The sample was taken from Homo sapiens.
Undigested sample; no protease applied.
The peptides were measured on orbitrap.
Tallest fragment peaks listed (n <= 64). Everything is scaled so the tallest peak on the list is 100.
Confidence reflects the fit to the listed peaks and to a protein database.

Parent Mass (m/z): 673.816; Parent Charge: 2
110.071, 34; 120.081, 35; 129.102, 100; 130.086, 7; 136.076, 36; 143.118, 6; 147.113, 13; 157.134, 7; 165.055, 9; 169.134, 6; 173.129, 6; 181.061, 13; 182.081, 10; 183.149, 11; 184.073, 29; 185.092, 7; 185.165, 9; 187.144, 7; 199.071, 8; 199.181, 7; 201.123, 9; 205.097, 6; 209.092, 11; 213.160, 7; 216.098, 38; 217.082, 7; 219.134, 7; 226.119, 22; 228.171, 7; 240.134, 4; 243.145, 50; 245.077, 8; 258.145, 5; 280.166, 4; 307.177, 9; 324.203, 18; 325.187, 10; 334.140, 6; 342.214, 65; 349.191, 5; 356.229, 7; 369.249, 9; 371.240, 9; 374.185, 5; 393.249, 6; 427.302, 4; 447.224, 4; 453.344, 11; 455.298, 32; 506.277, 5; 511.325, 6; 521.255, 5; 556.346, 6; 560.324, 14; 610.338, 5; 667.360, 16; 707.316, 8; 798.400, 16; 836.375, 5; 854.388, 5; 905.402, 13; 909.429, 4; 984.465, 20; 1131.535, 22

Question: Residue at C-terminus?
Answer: Lysine, written K.

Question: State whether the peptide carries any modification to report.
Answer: No, none to report.

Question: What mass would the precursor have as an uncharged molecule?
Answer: 1345.617 Da, obtained as 2 × (m/z − 1.00728).

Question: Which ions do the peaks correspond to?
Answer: 147.113 [y1 +K], 610.338 [y5], 667.360 [y6 +G], 798.400 [y7 +M], 984.465 [y9 +GE], 1131.535 [y10 +F], 216.098 [b2 +SQ], 129.102 [y1-H2O], 130.086 [y1-NH3], 909.429 [y8-H2O], 199.071 [b2-NH3], 243.145 [int(GGK)], 334.140 [int(FGE)], 374.185 [int(MGGK)], 120.081 [imm. F]

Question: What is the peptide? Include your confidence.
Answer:
  SQFGEMGGKFMK [very high, 99%]

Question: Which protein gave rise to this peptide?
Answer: Eukaryotic translation initiation factor 4 gamma 2 (EIF4G2, P78344), residues 420 to 431.